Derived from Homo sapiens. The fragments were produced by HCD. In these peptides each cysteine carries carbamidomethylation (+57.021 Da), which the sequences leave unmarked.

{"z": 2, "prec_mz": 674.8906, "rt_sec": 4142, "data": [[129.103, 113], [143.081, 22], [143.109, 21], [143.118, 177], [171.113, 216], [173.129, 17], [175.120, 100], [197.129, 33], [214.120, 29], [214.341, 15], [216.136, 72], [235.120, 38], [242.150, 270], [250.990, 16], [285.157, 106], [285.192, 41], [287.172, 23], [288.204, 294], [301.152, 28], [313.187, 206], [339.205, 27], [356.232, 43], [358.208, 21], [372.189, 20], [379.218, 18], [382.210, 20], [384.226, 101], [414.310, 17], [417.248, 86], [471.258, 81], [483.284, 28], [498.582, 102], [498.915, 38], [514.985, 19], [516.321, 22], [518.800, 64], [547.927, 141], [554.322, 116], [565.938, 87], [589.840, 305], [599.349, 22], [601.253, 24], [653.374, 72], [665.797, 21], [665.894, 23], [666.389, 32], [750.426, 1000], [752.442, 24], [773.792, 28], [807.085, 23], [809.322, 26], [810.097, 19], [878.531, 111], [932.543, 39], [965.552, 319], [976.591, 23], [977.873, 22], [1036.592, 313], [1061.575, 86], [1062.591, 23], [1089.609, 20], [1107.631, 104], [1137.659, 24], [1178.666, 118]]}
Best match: AVAAASKPHVEIR, 0.99
Modified residues: none
Monoisotopic mass: 1347.7623 Da
Precursor error: +3.2 ppm
Source protein: Cellular retinoic acid-binding protein 1 (CRABP1, P29762)
Observed mass: 1347.767 Da
Matched peaks:
internal AA	143.081
a2	143.118
b2	171.113
y1	175.120
internal AAA	214.120
internal SK	216.136
internal PH	235.120
b3	242.150
a4	285.192
internal ASK	287.172
y2	288.204
internal AAAS	301.152
b4	313.187
a5	356.232
internal AASK	358.208
b5	384.226
y3	417.248
b6	471.258
y8 2+	483.284
y4	516.321
y9 2+	518.800
y10 2+	554.322
y11 2+	589.840
b7	599.349
y5	653.374
precursor-H2O 2+	665.894
y6	750.426
y7	878.531
b10	932.543
y8	965.552
y9	1036.592
b11	1061.575
y10-H2O	1089.609
y10	1107.631
y11	1178.666